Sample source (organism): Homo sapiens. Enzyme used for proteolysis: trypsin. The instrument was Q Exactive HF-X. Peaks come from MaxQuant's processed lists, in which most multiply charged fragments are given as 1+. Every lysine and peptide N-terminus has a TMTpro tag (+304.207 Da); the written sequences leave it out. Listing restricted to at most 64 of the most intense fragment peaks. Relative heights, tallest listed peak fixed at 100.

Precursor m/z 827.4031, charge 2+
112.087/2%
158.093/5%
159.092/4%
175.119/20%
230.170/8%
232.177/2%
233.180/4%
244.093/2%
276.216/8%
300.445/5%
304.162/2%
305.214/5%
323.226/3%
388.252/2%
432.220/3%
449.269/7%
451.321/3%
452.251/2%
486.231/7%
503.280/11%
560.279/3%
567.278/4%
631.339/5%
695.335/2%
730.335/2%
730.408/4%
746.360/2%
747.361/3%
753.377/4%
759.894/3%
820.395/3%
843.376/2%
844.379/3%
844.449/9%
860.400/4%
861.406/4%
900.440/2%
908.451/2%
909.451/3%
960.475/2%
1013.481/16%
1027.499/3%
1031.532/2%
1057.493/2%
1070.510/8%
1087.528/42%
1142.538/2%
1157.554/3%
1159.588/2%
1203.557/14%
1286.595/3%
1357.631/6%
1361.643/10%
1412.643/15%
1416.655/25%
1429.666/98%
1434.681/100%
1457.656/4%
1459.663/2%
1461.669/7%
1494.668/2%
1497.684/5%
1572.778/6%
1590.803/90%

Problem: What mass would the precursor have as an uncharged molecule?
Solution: That works out to 1652.792 Da: (m/z − 1.00728) × 2.

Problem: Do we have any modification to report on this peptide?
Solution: Yes, this peptide has oxidation on M1.

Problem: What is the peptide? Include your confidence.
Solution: M(+15.99)DQVNWQQER
Match confidence: almost certain

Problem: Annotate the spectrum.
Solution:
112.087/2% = immonium R-NH3
158.093/5% = y1-NH3
159.092/4% = immonium W
175.119/20% = y1
230.170/8% = n/a
232.177/2% = n/a
233.180/4% = n/a
244.093/2% = n/a
276.216/8% = n/a
300.445/5% = n/a
304.162/2% = y2
305.214/5% = whole tag
323.226/3% = n/a
388.252/2% = n/a
432.220/3% = y3
449.269/7% = n/a
451.321/3% = n/a
452.251/2% = b1
486.231/7% = n/a
503.280/11% = b2-CH4SO
560.279/3% = y4
567.278/4% = b2
631.339/5% = b3-CH4SO
695.335/2% = b3
730.335/2% = n/a
730.408/4% = b4-CH4SO
746.360/2% = y5
747.361/3% = n/a
753.377/4% = n/a
759.894/3% = n/a
820.395/3% = n/a
843.376/2% = y6-NH3
844.379/3% = n/a
844.449/9% = b5-CH4SO
860.400/4% = y6
861.406/4% = y6 isotope
900.440/2% = n/a
908.451/2% = b5
909.451/3% = n/a
960.475/2% = n/a
1013.481/16% = n/a
1027.499/3% = n/a
1031.532/2% = n/a
1057.493/2% = n/a
1070.510/8% = y8-NH3
1087.528/42% = y8
1142.538/2% = n/a
1157.554/3% = n/a
1159.588/2% = n/a
1203.557/14% = n/a
1286.595/3% = n/a
1357.631/6% = n/a
1361.643/10% = n/a
1412.643/15% = n/a
1416.655/25% = n/a
1429.666/98% = n/a
1434.681/100% = n/a
1457.656/4% = n/a
1459.663/2% = n/a
1461.669/7% = b9-H2O
1494.668/2% = n/a
1497.684/5% = n/a
1572.778/6% = n/a
1590.803/90% = n/a

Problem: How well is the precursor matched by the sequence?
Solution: The calculated m/z is 827.4023, so the error is +0.9 ppm.

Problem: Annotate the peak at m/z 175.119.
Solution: The ion observed at m/z 175.119 is y1. It represents the last residue (R), charge 1+.

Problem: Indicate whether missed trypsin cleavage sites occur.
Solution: Missed sites: 0.